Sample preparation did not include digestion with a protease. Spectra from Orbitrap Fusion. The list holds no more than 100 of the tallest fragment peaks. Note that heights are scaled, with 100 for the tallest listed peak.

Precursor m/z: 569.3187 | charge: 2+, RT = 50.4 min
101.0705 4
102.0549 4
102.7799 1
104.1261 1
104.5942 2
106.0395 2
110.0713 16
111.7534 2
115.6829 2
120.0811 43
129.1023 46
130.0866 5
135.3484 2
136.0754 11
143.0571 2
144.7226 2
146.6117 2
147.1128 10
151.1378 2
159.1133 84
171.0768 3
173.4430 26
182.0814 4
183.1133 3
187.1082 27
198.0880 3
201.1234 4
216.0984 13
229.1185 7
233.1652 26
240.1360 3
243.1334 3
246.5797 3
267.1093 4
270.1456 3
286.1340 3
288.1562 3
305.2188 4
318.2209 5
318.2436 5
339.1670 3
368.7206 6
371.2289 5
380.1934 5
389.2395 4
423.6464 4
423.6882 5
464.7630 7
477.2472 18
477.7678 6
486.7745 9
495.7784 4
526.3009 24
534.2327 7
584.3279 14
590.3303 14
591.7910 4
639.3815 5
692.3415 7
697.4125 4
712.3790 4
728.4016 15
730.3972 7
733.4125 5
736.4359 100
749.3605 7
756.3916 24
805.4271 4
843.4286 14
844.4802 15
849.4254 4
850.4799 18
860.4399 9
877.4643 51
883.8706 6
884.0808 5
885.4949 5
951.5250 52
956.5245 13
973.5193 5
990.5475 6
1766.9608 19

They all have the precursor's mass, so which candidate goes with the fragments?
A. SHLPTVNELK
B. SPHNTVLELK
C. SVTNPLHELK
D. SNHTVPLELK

The peptide is SVTNPLHELK (C).

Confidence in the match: 0.99
What each peak is: 147.1128 (y1); 389.2395 (y3); 526.3009 (y4); 639.3815 (y5); 736.4359 (y6); 368.7206 (y6++); 850.4799 (y7); 951.5250 (y8); 187.1082 (b2); 288.1562 (b3); 129.1023 (y1-H2O); 130.0866 (y1-NH3); 371.2289 (y3-H2O); 270.1456 (b3-H2O); 973.5193 (b9-H2O); 159.1133 (a2); 183.1133 (VT-H2O internal); 198.0880 (TN-H2O internal); 201.1234 (VT internal); 216.0984 (TN internal); 243.1334 (EL internal); 267.1093 (HE internal); 380.1934 (LHE internal); 477.2472 (PLHE internal); 590.3303 (PLHEL internal); 102.0549 (immonium E); 110.0713 (immonium H)